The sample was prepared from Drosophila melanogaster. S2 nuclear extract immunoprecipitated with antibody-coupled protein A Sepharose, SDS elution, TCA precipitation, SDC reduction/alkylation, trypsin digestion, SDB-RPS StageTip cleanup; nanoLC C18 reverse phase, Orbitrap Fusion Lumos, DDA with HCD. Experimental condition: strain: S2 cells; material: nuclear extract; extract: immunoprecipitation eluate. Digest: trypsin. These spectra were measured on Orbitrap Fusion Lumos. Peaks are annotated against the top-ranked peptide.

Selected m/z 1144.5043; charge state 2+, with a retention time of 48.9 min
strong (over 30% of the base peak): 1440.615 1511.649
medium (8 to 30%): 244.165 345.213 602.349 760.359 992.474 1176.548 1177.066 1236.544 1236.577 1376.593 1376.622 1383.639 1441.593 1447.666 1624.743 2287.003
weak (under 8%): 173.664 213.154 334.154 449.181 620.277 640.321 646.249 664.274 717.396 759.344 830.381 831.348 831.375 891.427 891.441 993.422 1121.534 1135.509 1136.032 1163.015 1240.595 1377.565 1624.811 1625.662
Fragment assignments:
- 244.165: y2
- 334.154: b2
- 345.213: y3
- 449.181: b3
- 602.349: y6
- 664.274: b5
- 759.344: b6-18
- 830.381: b7-18
- 831.375: b7-17
- 891.441: y9
- 1121.534: y11
- 1135.509: prec-18^2
- 1236.544: y12
- 1376.622: y14-64
- 1440.615: y14
- 1511.649: y15
- 1624.743: y16
Assignment: FWDNTLAGM(+15.99)DETSSDSGLTPK, firm, 99%
Calculated mass: 2286.9951 Da; Precursor mass error: -0.4 ppm; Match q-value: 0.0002